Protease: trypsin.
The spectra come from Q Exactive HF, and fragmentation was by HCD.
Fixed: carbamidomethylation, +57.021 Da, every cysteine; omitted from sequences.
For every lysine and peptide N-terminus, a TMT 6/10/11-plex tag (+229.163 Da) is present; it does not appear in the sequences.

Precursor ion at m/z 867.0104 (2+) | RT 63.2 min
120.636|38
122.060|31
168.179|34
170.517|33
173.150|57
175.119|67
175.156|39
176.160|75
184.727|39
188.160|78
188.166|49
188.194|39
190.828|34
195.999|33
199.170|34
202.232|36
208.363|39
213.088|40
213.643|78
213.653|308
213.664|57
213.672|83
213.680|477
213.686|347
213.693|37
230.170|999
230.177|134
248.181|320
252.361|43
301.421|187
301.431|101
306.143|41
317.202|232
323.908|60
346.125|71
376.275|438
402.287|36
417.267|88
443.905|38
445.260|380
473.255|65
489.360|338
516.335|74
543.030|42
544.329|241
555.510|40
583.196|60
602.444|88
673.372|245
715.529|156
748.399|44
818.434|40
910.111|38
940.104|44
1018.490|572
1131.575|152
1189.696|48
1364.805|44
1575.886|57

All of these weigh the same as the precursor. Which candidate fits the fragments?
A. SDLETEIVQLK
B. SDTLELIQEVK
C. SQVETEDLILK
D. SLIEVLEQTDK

The answer is C.

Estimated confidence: secure, 99%
Annotated peaks: 230.170 cleaved tag, 317.202 b1, 346.125 TED internal, 376.275 y1, 417.267 a2, 445.260 b2, 489.360 y2, 516.335 a3, 544.329 b3, 602.444 y3, 673.372 b4, 715.529 y4, 1018.490 b7, 1131.575 b8, 1189.696 y8